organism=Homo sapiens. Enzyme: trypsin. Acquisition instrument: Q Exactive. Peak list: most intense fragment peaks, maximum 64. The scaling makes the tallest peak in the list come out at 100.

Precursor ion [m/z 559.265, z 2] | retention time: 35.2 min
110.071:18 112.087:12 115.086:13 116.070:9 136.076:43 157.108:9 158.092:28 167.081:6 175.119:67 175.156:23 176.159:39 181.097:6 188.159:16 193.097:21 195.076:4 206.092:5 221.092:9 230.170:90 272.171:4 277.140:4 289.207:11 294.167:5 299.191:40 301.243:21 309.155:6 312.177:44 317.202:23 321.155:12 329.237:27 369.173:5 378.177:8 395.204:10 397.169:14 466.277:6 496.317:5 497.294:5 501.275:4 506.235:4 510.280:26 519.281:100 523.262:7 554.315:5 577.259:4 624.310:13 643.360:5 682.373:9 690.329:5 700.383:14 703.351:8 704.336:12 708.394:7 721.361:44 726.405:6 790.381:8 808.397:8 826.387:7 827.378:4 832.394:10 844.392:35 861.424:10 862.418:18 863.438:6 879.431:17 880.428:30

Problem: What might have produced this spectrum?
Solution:
1. (+229.16)-S(+79.97)PTQGYR: confident

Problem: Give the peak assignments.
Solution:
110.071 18 unknown
112.087 12 R-NH3 immonium
115.086 13 unknown
116.070 9 unknown
136.076 43 Y immonium
157.108 9 y1-H2O
158.092 28 y1-NH3
167.081 6 unknown
175.119 67 y1
175.156 23 unknown
176.159 39 unknown
181.097 6 unknown
188.159 16 unknown
193.097 21 unknown
195.076 4 unknown
206.092 5 unknown
221.092 9 unknown
230.170 90 cleaved tag
272.171 4 unknown
277.140 4 unknown
289.207 11 unknown
294.167 5 unknown
299.191 40 unknown
301.243 21 unknown
309.155 6 unknown
312.177 44 unknown
317.202 23 unknown
321.155 12 y2-NH3
329.237 27 unknown
369.173 5 a1
378.177 8 y3-NH3
395.204 10 y3
397.169 14 b1
466.277 6 unknown
496.317 5 unknown
497.294 5 b3-H3PO4
501.275 4 unknown
506.235 4 y4-NH3
510.280 26 parent-H3PO4^2
519.281 100 unknown
523.262 7 y4
554.315 5 unknown
577.259 4 b3-H2O
624.310 13 y5
643.360 5 unknown
682.373 9 b5-H3PO4
690.329 5 unknown
700.383 14 unknown
703.351 8 y6-H2O
704.336 12 y6-NH3
708.394 7 unknown
721.361 44 y6
726.405 6 unknown
790.381 8 unknown
808.397 8 unknown
826.387 7 unknown
827.378 4 unknown
832.394 10 unknown
844.392 35 unknown
861.424 10 unknown
862.418 18 unknown
863.438 6 unknown
879.431 17 unknown
880.428 30 unknown

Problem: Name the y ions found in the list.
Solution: y1, y3, y4, y5 and y6.

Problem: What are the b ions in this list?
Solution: b1.

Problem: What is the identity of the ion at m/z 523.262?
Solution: The peak at m/z 523.262 is y4: the last 4 residues (QGYR), charge 1+.